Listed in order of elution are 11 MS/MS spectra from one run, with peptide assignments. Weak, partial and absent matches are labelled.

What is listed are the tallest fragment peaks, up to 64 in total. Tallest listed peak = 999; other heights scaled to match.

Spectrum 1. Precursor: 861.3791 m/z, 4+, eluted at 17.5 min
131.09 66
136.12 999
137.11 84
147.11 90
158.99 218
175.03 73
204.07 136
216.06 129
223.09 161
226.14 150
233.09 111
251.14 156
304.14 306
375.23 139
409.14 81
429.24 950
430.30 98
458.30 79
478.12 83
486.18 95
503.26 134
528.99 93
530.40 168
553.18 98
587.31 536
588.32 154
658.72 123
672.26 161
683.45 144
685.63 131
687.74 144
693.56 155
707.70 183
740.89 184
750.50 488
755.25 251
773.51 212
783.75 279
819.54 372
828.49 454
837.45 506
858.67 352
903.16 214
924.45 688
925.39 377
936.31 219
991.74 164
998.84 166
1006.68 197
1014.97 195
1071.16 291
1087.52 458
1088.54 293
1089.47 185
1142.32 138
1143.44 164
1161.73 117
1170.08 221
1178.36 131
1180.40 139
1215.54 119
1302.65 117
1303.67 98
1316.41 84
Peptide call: ASYSSGYQSHQGQQQPYNQSQYSSYGTPQGK isolated at M+1 (less likely) / ASYSSGYQSHQGQQQPYN[+0.9840]QSQYSSYGTPQGK (less likely) / ASYSSGYQSHQGQQQPYNQ[+0.9840]SQYSSYGTPQGK (less likely) / ASYSSGYQSHQGQQQ[+0.9840]PYNQSQYSSYGTPQGK (less likely)
Assigned peaks (top candidate):
- 147.11: y(1)
- 204.07: y(2)
- 429.24: y(4)
- 530.40: y(5)
- 587.31: y(6)
- 750.50: y(7)
- 837.45: y(8)
- 924.45: y(9)
- 1087.52: y(10)
- 1215.54: y(11)
- 1302.65: y(12)
- 903.16: y(16)++
- 158.99: b(2)
- 409.14: b(4)
- 553.18: b(6)
- 755.25: b(14)++
- 819.54: b(15)++
- 1006.68: b(18)++
- 304.14: b(3)-H2O
- 478.12: b(5)-H2O
- 131.09: a(2)
- 136.12: imm Y
- 430.30: y(4) 13C
- 588.32: y(6) 13C
- 925.39: y(9) 13C
- 1088.54: y(10) 13C
- 1303.67: y(12) 13C

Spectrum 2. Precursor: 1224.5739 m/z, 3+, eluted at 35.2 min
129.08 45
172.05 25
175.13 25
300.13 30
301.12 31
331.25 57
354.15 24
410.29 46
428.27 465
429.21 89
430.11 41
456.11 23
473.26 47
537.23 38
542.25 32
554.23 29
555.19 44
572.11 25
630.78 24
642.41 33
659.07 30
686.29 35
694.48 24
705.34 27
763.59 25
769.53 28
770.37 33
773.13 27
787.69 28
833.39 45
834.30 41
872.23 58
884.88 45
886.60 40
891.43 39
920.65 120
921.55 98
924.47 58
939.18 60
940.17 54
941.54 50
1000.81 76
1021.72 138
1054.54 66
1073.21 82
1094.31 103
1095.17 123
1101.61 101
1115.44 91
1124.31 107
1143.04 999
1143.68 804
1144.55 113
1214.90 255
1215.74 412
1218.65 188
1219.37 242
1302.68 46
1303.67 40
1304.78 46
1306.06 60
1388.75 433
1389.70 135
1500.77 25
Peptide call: NGEATVNGEENGAHAINNHSKPMEIDGDVEIPPSK isolated at M+1 (more likely than not) / NGEATVNGEENGAHAINN[+0.9840]HSKPMEIDGDVEIPPSK (less likely) / NGEATVNGEENGAHAIN[+0.9840]NHSKPMEIDGDVEIPPSK (less likely)
Taxon: Mus musculus
Assigned peaks (top candidate):
- 331.25: y(3)
- 428.27: y(4)
- 769.53: y(7)
- 941.54: y(9)
- 1214.90: y(22)++
- 1124.31: y(32)+++
- 172.05: b(2)
- 301.12: b(3)
- 473.26: b(5)
- 572.11: b(6)
- 686.29: b(7)
- 872.23: b(9)
- 1115.44: b(11)
- 1073.21: b(21)++
- 129.08: y(1)-H2O
- 410.29: y(4)-H2O
- 924.47: y(9)-NH3
- 1101.61: y(20)-H2O++
- 354.15: b(4)-H2O
- 456.11: b(5)-NH3
- 554.23: b(6)-H2O
- 555.19: b(6)-NH3
- 1218.65: prec-H2O+++
- 429.21: y(4) 13C

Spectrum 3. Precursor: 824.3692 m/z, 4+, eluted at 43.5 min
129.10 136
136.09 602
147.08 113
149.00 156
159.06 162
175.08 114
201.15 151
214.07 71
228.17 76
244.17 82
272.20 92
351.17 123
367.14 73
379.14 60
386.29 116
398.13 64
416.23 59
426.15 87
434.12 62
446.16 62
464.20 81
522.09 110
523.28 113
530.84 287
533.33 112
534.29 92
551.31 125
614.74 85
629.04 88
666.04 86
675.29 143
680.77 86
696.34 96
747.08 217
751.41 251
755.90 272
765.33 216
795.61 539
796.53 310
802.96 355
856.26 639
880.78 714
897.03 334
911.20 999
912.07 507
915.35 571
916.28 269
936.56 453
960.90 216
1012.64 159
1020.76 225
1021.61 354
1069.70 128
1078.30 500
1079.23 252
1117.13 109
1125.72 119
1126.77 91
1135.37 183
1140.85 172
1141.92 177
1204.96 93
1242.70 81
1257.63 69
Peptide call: SSGYGVYPSQLNGYGSSPPYSQMDREHSSR isolated at M+1 (about even) / SSGYGVYPSQLN[+0.9840]GYGSSPPYSQMDREHSSR (less likely) / SSGYGVYPSQLNGYGSSPPYSQ[+0.9840]MDREHSSR (less likely)
Taxon: Mus musculus
Assigned peaks (top candidate):
- 386.29: y(6)++
- 747.08: y(12)++
- 795.61: y(13)++
- 911.20: y(16)++
- 1020.76: y(18)++
- 1078.30: y(19)++
- 915.35: y(24)+++
- 551.31: b(6)
- 1204.96: b(23)++
- 1125.72: y(20)-H2O++
- 214.07: b(3)-H2O
- 434.12: b(5)-H2O
- 533.33: b(6)-H2O
- 696.34: b(7)-H2O
- 147.08: a(2)
- 367.14: a(4)
- 523.28: a(6)
- 175.08: y(1) or b(2)
- 1069.70: y(29)+++ or y(19)-NH3++
- 136.09: imm Y

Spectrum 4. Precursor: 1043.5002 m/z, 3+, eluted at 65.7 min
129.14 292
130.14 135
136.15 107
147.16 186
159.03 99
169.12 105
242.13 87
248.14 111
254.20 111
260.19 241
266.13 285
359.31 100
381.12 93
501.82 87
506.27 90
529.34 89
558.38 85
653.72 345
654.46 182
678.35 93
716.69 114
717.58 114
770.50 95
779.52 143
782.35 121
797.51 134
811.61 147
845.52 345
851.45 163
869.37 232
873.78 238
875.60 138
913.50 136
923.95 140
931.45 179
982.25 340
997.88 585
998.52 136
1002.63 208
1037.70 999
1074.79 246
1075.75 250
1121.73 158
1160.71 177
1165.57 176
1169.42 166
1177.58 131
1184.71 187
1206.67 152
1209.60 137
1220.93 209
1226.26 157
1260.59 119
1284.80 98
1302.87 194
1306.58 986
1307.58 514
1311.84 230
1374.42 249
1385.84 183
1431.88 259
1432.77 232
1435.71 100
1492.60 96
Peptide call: HKDGSYSAFGDQNGEREGNTWLTAFVLK isolated at M+1 (less likely) / HKDGSYSAFGDQN[+0.9840]GEREGNTWLTAFVLK (less likely) / HKDGSYSAFGDQNGEREGN[+0.9840]TWLTAFVLK (less likely) / HKDGSYSAFGDQ[+0.9840]NGEREGNTWLTAFVLK (less likely)
Assigned peaks (top candidate):
- 147.16: y(1)
- 260.19: y(2)
- 359.31: y(3)
- 506.27: y(4)
- 678.35: y(6)
- 982.25: y(17)++
- 1177.58: y(21)++
- 1220.93: y(22)++
- 1374.42: y(25)++
- 1431.88: y(26)++
- 997.88: y(27)+++
- 266.13: b(2)
- 381.12: b(3)
- 1165.57: b(11)
- 797.51: b(15)++
- 875.60: b(16)++
- 1169.42: b(21)++
- 1311.84: b(24)++
- 923.95: b(25)+++
- 129.14: y(1)-H2O
- 242.13: y(2)-H2O
- 248.14: b(2)-H2O
- 136.15: imm Y
- 159.03: imm W

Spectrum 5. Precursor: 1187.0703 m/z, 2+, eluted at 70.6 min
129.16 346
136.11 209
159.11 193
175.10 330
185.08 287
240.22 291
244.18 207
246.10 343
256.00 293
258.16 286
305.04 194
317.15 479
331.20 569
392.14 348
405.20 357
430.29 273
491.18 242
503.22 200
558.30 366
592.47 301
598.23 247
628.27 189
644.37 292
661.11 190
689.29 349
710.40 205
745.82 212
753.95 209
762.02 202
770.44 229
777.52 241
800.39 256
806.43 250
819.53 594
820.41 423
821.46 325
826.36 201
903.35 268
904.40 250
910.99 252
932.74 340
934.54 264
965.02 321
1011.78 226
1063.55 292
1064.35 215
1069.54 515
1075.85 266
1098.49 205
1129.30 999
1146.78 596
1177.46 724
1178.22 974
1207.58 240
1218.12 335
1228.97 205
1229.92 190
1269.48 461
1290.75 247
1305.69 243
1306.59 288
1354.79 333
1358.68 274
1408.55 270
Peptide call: FTSVNHDAKEECGKVESPPAAR isolated at M+1 (about even)
Assigned peaks:
- 175.10: y(1)
- 246.10: y(2)
- 317.15: y(3)
- 598.23: y(6)
- 826.36: y(8)
- 1129.30: b(10)
- 777.52: y(15)-H2O++
- 1177.46: prec-H2O++

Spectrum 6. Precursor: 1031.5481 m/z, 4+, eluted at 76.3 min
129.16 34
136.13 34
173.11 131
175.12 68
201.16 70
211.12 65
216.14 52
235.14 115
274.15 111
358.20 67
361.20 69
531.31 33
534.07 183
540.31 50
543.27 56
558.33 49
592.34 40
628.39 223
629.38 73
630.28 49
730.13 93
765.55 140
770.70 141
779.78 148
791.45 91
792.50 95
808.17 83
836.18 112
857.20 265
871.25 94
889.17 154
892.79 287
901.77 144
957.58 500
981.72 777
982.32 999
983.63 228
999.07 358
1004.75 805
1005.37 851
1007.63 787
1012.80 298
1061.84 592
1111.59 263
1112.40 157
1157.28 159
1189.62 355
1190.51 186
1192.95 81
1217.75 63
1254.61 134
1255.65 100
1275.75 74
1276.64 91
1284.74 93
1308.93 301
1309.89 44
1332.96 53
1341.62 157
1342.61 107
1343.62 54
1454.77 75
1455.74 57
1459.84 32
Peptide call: TVPLFPHPSVPSLSPTESKPALQPSPPTS[+79.9663]PVRTPLEVR (about even) / TVPLFPHPSVPSLSPTESKPALQPS[+79.9663]PPTSPVRTPLEVR (less likely) / TVPLFPHPSVPSLSPTESKPALQPSPPT[+79.9663]SPVRTPLEVR (less likely)
Same sequence; the site is what is uncertain.
Taxon: Mus musculus
Assigned peaks (top candidate):
- 175.12: y(1)
- 274.15: y(2)
- 534.07: y(9)++
- 857.20: y(15)++
- 1061.84: y(19)++
- 779.78: y(21)+++
- 1332.96: y(24)++
- 1111.59: y(31)+++
- 1157.28: y(32)+++
- 1189.62: y(33)+++
- 1341.62: y(37)+++
- 201.16: b(2)
- 558.33: b(5)
- 792.50: b(7)
- 1459.84: b(14)
- 1254.61: b(24)++
- 1012.80: y(19)-H3PO4++
- 540.31: b(5)-H2O
- 173.11: a(2)

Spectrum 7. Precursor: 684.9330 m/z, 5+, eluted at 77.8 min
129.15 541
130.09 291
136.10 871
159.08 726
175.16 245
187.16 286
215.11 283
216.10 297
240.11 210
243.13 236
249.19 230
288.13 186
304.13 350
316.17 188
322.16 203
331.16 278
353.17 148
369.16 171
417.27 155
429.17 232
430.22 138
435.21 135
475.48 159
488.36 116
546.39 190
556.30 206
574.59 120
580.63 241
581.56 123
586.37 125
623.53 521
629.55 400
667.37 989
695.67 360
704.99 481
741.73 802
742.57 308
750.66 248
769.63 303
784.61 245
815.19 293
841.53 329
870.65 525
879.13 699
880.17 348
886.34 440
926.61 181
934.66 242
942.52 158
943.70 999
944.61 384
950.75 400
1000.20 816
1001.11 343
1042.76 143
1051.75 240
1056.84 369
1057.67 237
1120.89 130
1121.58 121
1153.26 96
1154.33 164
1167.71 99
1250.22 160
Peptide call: GTYLEATWEEQLLEQQEHLEKEMEEAKK isolated at M+1 (highly likely)
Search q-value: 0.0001; Taxon: Mus musculus
Assigned peaks:
- 475.48: y(4)
- 1121.58: y(9)
- 815.19: y(13)++
- 879.13: y(14)++
- 943.70: y(15)++
- 629.55: y(15)+++
- 1000.20: y(16)++
- 667.37: y(16)+++
- 1056.84: y(17)++
- 704.99: y(17)+++
- 1120.89: y(18)++
- 322.16: b(3)
- 435.21: b(4)
- 129.15: y(1)-H2O
- 934.66: y(15)-H2O++
- 304.13: b(3)-H2O
- 417.27: b(4)-H2O
- 546.39: b(5)-H2O
- 586.37: y(5)-H2O or y(14)+++
- 136.10: imm Y

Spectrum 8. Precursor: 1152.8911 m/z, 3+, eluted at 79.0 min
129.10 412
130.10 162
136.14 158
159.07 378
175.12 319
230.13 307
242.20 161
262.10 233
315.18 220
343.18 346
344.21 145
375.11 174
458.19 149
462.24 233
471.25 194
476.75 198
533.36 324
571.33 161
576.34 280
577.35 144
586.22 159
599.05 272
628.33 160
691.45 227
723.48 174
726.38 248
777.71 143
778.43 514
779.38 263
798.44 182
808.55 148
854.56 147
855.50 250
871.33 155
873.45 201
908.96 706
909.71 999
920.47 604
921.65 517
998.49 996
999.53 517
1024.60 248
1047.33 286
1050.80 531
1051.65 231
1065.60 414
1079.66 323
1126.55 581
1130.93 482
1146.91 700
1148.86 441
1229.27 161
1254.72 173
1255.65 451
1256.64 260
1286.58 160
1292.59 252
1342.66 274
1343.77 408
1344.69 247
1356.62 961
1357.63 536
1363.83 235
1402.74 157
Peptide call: TAGLKPETGPLMFWSQQNITEQGYSDNSLSR isolated at M+1 (highly likely)
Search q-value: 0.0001; Taxon: Mus musculus
Assigned peaks:
- 175.12: y(1)
- 262.10: y(2)
- 375.11: y(3)
- 462.24: y(4)
- 576.34: y(5)
- 691.45: y(6)
- 778.43: y(7)
- 998.49: y(9)
- 1126.55: y(10)
- 1255.65: y(11)
- 628.33: y(11)++
- 1356.62: y(12)
- 920.47: y(16)++
- 1130.93: y(19)++
- 230.13: b(3)
- 343.18: b(4)
- 798.44: b(8)
- 855.50: b(9)
- 476.75: b(10)++
- 1065.60: b(11)
- 533.36: b(11)++
- 599.05: b(12)++
- 1343.77: b(13)
- 1050.80: b(19)++
- 315.18: a(4)
- 471.25: b(5) or y(8)++
- 1292.59: y(22)-NH3++ or y(22)-H2O++
- 1146.91: prec-H2O+++
- 136.14: imm Y
- 159.07: imm W
- 779.38: y(7) 13C
- 999.53: y(9) 13C
- 1256.64: y(11) 13C
- 1344.69: b(13) 13C
- 1357.63: y(12) 13C

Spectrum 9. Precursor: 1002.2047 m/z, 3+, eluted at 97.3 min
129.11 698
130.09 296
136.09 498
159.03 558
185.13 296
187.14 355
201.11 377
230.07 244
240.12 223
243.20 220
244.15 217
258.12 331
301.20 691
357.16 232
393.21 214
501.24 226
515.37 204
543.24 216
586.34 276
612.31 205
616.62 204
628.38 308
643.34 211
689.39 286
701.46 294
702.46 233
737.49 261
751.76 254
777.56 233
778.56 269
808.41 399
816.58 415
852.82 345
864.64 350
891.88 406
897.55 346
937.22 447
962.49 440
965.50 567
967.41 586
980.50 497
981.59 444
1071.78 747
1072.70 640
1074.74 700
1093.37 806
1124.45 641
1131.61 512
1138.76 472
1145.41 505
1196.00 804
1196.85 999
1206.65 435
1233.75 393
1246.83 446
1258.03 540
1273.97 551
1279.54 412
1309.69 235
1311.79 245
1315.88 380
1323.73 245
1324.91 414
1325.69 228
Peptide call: NNQTNGQVLNESLIASLQHSLQLSLPGK isolated at M+1 (about even)
Assigned peaks:
- 301.20: y(3)
- 501.24: y(5)
- 852.82: y(16)++
- 1074.74: y(20)++
- 1124.45: y(21)++
- 1273.97: y(24)++
- 357.16: b(3)
- 1131.61: b(21)++
- 1196.00: b(22)++
- 129.11: y(1)-H2O
- 612.31: b(6)-NH3
- 201.11: a(2)

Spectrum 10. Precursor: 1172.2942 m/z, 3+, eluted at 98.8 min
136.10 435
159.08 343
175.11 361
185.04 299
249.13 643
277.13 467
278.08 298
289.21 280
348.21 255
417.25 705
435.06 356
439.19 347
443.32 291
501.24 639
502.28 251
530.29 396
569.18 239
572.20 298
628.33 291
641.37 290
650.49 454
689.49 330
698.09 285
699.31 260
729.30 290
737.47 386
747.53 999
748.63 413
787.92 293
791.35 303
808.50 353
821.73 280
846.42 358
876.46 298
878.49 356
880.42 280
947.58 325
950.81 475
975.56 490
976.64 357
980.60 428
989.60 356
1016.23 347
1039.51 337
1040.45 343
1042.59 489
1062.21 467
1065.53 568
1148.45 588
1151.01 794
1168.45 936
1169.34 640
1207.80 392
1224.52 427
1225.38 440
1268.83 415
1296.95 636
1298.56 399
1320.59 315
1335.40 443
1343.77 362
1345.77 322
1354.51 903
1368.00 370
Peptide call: YIASIMENGSLNVYSVQALTQ[+0.9840]EINKPPPPLVK (about even) / YIASIMENGSLNVYSVQALTQEINKPPPPLVK isolated at M+1 (less likely) / YIASIMENGSLNVYSVQ[+0.9840]ALTQEINKPPPPLVK (less likely) / YIASIMENGSLNVYSVQALTQEIN[+0.9840]KPPPPLVK (less likely)
Taxon: Mus musculus
Assigned peaks (top candidate):
- 650.49: y(6)
- 747.53: y(7)
- 989.60: y(9)
- 787.92: y(14)++
- 980.60: y(18)++
- 1062.21: y(19)++
- 1225.38: y(22)++
- 1268.83: y(23)++
- 846.42: y(23)+++
- 1354.51: y(25)++
- 277.13: b(2)
- 348.21: b(3)
- 808.50: b(7)
- 1320.59: b(24)++
- 249.13: a(2)
- 136.10: imm Y
- 748.63: y(7) 13C

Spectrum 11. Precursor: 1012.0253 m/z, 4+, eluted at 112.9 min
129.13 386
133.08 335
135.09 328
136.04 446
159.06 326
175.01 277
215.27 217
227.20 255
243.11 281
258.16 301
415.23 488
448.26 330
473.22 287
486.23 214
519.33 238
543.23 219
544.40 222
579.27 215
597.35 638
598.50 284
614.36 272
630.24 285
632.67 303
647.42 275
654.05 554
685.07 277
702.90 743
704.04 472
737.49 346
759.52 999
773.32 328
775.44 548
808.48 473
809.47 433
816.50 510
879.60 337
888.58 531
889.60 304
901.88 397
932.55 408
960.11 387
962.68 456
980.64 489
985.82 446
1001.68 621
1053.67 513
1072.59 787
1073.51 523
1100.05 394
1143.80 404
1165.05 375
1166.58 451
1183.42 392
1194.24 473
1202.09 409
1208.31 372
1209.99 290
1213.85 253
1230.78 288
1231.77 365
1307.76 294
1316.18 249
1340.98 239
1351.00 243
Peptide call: TGVACSVSQAQKDELILEGNDIELVSNSAALIQQATTVK isolated at M+1 (about even) / TGVACSVSQAQKDELILEGN[+0.9840]DIELVSNSAALIQQATTVK (less likely) / TGVACSVSQ[+0.9840]AQKDELILEGNDIELVSNSAALIQQATTVK (less likely)
Assigned peaks (top candidate):
- 448.26: y(4)
- 647.42: y(6)
- 775.44: y(7)
- 888.58: y(8)
- 1001.68: y(9)
- 1072.59: y(10)
- 1143.80: y(11)
- 1230.78: y(12)
- 159.06: b(2)
- 258.16: b(3)
- 702.90: b(14)++
- 759.52: b(15)++
- 1351.00: b(26)++
- 129.13: y(1)-H2O
- 1213.85: y(12)-NH3
- 519.33: y(5) or b(6)
- 889.60: y(8) 13C
- 1073.51: y(10) 13C

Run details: Sample source (organism): Mus musculus. Recorded for this sample: strain: TX1072 female embryonic stem cell line or derived clone; material: embryonic stem cell nuclear extract; extract: anti-FLAG immunoprecipitation, on-bead digest. Digestion protease: trypsin. Fragmentation was carried out by HCD, with Orbitrap Fusion as the instrument. Fragment m/z values are accurate only to about 0.5.